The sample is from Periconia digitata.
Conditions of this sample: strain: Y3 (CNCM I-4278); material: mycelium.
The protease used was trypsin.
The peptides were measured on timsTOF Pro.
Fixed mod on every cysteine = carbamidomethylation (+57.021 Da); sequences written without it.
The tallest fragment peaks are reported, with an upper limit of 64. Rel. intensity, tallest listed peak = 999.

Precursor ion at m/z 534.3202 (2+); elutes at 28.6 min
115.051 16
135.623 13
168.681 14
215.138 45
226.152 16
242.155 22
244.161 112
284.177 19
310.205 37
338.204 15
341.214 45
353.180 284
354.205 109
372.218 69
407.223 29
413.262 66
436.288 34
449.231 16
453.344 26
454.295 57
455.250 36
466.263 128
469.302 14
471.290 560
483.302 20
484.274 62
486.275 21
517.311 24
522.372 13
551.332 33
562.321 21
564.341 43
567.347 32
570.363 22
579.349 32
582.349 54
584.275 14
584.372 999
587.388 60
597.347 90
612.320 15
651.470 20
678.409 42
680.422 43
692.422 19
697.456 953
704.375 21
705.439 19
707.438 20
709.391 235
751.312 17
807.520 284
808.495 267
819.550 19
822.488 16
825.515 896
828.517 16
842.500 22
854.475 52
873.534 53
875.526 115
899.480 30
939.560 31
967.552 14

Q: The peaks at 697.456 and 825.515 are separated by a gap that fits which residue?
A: gap=128.059; residue=glutamine (Q); residue mass=128.059

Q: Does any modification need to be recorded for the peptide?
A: None to report.

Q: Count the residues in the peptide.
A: It has 9 residues.

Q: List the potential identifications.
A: ELQLLVQPK, 99%

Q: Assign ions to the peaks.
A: 215.138 = a2, 226.152 = y2-H2O, 244.161 = y2, 284.177 = y5-NH3(2+), 341.214 = int(LVQ), 353.180 = b3-H2O, 372.218 = y3, 413.262 = y7(2+), 466.263 = b4-H2O, 471.290 = y4, 484.274 = b4, 567.347 = y5-NH3, 579.349 = b5-H2O, 584.372 = y5, 678.409 = b6-H2O, 697.456 = y6, 808.495 = y7-NH3, 825.515 = y7

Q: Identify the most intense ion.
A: What appears at m/z 584.372 is y5, namely the last 5 residues (LVQPK), charge 1+.

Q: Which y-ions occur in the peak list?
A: y2, y3, y4, y5, y6 and y7.